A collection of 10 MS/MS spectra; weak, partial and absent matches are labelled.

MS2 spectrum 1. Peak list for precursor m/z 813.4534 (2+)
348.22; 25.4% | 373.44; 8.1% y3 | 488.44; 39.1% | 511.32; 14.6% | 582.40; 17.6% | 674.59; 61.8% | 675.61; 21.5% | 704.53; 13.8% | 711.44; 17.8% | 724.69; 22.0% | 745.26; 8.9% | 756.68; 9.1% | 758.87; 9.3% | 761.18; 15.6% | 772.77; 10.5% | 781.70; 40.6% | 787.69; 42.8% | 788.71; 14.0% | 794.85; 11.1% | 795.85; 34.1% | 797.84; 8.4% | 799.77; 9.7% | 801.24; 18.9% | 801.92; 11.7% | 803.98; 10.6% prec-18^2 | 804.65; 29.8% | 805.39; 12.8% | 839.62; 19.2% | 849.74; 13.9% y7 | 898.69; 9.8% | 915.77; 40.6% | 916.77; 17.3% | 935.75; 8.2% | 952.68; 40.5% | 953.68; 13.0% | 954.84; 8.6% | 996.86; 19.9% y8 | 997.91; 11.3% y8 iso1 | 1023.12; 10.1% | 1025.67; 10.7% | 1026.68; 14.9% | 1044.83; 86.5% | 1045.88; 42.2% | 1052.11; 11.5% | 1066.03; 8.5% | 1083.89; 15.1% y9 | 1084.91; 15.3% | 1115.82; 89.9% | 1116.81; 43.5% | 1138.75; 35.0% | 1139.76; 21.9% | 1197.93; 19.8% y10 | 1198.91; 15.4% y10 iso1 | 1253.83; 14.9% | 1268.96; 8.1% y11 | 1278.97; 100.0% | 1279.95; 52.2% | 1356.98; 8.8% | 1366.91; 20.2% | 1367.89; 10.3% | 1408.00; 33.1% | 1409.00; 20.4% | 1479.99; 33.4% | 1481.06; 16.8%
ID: VGLSANSFTFDLLLK at M+1, moderate, 65%; or VGLSAN(+0.98)SFTFDLLLK, very weak, 5%

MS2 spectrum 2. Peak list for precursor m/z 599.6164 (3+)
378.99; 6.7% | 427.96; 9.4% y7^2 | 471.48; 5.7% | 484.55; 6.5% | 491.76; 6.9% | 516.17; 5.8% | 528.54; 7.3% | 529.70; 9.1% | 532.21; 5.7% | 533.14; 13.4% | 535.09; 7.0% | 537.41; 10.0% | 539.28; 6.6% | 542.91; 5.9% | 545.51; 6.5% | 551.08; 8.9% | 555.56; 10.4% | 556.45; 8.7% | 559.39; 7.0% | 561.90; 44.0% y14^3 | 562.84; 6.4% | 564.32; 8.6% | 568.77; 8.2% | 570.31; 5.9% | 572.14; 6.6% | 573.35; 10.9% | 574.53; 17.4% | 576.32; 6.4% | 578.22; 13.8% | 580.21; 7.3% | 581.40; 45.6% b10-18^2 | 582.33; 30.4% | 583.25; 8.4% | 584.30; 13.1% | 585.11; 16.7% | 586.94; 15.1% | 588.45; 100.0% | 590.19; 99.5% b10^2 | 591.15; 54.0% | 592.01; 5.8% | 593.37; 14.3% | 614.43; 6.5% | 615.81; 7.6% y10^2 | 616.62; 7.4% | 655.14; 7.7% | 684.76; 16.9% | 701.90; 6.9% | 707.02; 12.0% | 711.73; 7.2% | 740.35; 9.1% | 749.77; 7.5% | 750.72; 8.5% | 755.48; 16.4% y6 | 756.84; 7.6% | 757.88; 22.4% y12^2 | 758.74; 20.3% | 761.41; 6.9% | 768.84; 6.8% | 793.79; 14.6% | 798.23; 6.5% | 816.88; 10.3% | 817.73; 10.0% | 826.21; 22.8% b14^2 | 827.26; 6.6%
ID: NPAFHGW(+3.99)EVHEQVDK, strong, 85%
Mass error: -0.2 ppm
Intensity explained: 29%
Backbone bonds with an ion: 7 of 14
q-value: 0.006

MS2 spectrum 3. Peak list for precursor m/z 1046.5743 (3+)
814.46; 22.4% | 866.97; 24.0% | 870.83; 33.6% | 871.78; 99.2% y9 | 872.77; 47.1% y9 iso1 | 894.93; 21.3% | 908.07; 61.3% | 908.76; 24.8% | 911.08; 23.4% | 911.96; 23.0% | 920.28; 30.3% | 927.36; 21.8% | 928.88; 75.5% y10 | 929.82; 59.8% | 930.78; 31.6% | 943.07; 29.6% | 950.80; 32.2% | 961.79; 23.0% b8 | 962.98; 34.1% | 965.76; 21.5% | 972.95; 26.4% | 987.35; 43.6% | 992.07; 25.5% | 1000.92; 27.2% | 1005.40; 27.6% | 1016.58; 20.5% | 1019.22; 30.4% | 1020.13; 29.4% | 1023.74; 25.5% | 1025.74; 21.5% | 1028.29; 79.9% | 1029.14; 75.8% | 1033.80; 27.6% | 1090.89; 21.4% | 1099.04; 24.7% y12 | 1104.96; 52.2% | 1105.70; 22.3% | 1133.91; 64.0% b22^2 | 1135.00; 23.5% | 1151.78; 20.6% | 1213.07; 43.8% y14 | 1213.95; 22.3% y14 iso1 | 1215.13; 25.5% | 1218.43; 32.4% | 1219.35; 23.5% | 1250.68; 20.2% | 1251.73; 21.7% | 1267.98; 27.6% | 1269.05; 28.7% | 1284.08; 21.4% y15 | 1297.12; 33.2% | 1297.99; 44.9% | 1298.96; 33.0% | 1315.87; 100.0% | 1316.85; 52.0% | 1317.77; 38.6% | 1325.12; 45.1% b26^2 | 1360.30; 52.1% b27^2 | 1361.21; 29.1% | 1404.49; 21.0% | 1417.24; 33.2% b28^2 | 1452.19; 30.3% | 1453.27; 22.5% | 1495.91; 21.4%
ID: EEN(+0.98)FPQSQQQVPTLLIAGGGIGGLVLALASK at M+1, weak, 40%; or EENFPQSQ(+0.98)QQVPTLLIAGGGIGGLVLALASK at M+1, very weak, 10%; or EENFPQ(+0.98)SQQQVPTLLIAGGGIGGLVLALASK at M+1, very weak, 10%; or EENFPQSQQQ(+0.98)VPTLLIAGGGIGGLVLALASK at M+1, very weak, 10%

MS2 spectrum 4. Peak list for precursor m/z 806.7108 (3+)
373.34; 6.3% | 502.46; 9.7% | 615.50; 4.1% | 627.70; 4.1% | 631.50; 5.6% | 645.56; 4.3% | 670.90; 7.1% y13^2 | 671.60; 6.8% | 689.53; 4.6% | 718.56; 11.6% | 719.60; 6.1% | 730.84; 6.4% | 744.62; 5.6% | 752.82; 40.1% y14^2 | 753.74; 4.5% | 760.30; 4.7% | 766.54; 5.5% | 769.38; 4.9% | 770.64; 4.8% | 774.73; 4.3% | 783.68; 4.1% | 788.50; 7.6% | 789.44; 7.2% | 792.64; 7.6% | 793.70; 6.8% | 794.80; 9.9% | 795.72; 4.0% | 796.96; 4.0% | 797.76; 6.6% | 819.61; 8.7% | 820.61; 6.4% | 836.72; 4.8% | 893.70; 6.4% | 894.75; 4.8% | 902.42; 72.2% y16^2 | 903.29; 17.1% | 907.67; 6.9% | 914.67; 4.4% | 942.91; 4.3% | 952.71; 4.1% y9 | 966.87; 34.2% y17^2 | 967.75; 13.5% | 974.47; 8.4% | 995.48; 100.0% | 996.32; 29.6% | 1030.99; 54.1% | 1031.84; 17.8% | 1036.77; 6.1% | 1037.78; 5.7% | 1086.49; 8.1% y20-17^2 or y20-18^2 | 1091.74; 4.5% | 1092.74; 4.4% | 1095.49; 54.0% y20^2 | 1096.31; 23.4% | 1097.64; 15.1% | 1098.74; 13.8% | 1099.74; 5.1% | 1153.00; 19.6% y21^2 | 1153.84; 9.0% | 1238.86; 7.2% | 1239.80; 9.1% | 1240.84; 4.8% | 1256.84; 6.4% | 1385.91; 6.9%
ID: LDEAGEWLYSDGEAATASEFKK at M+1, weak, 55%

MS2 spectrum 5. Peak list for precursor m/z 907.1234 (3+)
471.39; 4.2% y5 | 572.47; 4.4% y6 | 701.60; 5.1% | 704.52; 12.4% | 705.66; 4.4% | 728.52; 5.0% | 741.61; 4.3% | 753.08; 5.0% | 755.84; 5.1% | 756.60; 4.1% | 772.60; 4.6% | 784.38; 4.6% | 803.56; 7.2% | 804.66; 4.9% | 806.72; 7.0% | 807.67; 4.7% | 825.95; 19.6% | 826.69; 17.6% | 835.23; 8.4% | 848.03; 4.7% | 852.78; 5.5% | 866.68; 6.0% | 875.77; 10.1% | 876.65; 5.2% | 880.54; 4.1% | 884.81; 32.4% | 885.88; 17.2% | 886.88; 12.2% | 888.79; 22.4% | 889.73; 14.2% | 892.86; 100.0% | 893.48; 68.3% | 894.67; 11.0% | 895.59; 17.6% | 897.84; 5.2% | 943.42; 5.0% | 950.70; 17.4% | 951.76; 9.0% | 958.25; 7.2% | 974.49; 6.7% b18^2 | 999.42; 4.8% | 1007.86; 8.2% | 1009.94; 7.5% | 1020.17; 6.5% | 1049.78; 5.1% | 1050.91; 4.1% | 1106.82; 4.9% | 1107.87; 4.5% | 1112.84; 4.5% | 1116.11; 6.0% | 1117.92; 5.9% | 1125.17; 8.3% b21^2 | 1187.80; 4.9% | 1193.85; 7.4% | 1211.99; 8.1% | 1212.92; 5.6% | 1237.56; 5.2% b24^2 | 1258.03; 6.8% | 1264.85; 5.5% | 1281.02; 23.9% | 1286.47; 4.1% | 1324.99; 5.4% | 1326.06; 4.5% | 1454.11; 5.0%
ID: N(+0.98)SSDTLAQLNAFEILSELAETPAGAR, weak, 40%; or NSSDTLAQLN(+0.98)AFEILSELAETPAGAR, very weak, 20%; or NSSDTLAQ(+0.98)LNAFEILSELAETPAGAR, very weak, 10%; or NSSDTLAQLNAFEILSELAETPAGAR at M+1, very weak, 5%

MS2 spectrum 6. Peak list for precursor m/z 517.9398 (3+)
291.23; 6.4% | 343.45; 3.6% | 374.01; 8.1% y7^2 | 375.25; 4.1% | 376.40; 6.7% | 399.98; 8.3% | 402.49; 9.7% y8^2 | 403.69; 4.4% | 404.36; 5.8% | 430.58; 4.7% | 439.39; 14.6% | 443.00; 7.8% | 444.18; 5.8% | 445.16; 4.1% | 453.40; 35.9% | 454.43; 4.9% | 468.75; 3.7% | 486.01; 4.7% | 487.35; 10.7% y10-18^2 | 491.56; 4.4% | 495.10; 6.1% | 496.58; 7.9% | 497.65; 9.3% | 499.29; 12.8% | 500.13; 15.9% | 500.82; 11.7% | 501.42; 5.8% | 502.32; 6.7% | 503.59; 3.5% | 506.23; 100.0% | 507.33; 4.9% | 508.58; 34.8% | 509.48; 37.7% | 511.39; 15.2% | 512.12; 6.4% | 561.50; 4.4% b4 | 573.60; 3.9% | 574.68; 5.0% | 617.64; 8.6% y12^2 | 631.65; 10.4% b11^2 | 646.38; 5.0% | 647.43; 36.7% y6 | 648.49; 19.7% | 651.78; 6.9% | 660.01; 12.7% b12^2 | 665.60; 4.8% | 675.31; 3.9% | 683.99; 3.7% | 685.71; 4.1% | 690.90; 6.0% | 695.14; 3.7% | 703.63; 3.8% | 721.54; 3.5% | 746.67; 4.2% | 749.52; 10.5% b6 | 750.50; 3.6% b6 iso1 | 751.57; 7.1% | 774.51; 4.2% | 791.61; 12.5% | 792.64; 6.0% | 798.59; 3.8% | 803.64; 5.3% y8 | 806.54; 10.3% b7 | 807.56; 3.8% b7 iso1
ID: KW(+3.99)IESTGVENIGSK, strong, 85%
Mass error: +2.3 ppm
Intensity explained: 21%
Backbone bonds with an ion: 7 of 13
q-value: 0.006

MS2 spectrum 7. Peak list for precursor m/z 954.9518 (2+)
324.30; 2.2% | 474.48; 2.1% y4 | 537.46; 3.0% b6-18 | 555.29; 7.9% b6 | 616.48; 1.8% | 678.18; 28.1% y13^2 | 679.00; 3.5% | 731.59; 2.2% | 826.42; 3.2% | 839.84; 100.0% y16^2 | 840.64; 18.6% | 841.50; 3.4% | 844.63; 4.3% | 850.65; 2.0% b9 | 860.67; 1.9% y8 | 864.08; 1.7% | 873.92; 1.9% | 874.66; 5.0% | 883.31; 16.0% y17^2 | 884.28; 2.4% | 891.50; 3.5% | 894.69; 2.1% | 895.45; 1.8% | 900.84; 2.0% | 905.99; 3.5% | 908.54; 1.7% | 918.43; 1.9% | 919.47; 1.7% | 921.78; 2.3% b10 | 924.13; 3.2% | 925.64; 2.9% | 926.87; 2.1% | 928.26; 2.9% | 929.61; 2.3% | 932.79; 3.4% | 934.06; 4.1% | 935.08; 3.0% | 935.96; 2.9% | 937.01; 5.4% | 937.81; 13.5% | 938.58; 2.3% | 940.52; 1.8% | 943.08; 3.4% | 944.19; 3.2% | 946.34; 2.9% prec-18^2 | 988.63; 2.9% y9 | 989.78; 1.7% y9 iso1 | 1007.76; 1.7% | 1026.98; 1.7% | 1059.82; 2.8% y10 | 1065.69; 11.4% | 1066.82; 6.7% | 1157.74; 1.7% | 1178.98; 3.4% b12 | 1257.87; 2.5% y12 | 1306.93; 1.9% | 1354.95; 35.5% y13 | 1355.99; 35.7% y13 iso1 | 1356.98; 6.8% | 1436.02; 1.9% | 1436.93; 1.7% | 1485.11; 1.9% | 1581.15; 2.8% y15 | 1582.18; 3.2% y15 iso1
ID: GSSPPEPPTAQEDAAALDR, very strong, 99%
Mass error: +1.5 ppm
Intensity explained: 61%
Backbone bonds with an ion: 10 of 18
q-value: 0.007
Peptide ends: one end was not made by the enzyme

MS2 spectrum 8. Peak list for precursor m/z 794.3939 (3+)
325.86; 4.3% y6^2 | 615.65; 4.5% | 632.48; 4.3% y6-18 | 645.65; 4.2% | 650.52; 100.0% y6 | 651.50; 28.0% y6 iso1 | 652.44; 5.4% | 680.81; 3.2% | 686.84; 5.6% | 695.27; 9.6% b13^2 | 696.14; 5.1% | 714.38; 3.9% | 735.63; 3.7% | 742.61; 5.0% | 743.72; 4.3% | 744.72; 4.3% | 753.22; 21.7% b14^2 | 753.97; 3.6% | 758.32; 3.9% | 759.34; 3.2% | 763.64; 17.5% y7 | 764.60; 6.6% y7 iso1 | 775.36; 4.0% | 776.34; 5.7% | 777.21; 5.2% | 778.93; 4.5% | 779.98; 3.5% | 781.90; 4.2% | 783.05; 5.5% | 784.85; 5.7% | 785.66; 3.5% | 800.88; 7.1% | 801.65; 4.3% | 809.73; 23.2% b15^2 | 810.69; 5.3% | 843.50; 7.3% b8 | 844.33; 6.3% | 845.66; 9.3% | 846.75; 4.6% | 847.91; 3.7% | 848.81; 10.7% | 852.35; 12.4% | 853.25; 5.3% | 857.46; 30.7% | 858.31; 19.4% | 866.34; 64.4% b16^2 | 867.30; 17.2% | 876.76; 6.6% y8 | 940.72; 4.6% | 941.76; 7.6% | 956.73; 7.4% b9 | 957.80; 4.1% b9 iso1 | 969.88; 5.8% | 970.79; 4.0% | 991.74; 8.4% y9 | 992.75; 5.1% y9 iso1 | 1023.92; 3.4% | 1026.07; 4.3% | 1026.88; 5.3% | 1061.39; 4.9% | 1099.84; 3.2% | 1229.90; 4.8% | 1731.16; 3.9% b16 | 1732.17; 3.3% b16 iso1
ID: FLGSDHSVLGNDFDLLPFSSGR at M+1, moderate, 80%; or FLGSDHSVLGN(+0.98)DFDLLPFSSGR, very weak, 5%

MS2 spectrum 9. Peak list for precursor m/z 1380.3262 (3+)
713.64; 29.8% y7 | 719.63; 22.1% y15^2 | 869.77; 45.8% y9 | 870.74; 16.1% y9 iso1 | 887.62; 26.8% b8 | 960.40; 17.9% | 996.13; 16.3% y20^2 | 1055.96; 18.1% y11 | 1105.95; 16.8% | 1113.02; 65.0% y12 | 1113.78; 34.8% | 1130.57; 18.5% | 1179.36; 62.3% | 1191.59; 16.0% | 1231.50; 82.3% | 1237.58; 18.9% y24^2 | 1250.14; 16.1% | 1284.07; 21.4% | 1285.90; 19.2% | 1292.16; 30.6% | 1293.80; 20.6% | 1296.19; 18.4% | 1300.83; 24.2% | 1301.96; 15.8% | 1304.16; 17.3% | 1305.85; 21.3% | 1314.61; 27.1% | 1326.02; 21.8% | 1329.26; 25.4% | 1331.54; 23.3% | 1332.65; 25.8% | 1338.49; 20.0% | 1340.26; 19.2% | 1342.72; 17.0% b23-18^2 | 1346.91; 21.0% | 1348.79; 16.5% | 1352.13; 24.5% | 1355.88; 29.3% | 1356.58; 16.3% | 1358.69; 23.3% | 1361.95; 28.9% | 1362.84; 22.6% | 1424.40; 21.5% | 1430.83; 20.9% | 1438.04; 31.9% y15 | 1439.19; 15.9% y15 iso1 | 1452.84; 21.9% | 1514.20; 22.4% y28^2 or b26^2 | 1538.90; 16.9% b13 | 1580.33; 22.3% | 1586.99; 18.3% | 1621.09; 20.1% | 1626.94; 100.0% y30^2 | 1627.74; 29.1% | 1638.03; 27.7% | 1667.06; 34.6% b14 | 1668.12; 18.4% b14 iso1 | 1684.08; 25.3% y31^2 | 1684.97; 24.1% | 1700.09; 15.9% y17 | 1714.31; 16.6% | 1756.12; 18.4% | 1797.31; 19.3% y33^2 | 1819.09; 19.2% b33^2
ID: DGPYNILNPEDYFQDGFYAYGFN(+0.98)PEVGSVGVPLAATIK, moderate, 70%; or DGPYNILNPEDYFQ(+0.98)DGFYAYGFNPEVGSVGVPLAATIK, very weak, 5%

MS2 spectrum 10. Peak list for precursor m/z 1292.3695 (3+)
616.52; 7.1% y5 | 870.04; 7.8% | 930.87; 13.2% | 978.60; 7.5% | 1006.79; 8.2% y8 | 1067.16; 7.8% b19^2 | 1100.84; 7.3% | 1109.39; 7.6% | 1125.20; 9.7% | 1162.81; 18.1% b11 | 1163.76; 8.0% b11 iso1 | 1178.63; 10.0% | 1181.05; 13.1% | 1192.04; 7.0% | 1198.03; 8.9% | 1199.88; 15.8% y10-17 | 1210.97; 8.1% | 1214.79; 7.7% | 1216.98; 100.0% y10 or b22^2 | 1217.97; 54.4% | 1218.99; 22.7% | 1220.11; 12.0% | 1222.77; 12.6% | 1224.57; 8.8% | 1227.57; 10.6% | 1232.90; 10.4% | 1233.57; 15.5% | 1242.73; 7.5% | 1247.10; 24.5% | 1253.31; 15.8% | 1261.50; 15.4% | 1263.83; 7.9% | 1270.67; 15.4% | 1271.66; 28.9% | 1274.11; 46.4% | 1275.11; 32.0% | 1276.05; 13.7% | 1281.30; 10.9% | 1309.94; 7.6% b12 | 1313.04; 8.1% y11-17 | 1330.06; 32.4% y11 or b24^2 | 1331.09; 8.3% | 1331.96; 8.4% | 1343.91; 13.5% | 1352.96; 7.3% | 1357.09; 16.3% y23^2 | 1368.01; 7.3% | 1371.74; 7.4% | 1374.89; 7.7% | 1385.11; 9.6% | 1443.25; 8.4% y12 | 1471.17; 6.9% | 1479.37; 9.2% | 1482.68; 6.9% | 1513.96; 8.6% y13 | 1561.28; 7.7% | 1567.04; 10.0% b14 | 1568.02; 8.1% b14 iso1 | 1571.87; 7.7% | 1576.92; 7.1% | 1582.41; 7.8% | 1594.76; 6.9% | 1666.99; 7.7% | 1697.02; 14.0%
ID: TEVTPFSGVMIFEQEPVQILDALLPLYLNSQLLR at M+1, moderate, 75%; or TEVTPFSGVMIFEQ(+0.98)EPVQILDALLPLYLNSQLLR, very weak, 5%

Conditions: Organism: Selaginella moellendorffii. Co-fractionation mass spectrometry of a native protein extract from the spike moss Selaginella moellendorffii to discover conserved protein complexes. One extract from green tissue was separated by size exclusion chromatography and by a triple-column ion exchange series, and each fraction was analysed by LC-MS/MS. Enzyme: trypsin. Which instrument? Orbitrap Fusion Lumos. Low-resolution MS/MS; allow 0.5 m/z on fragment masses.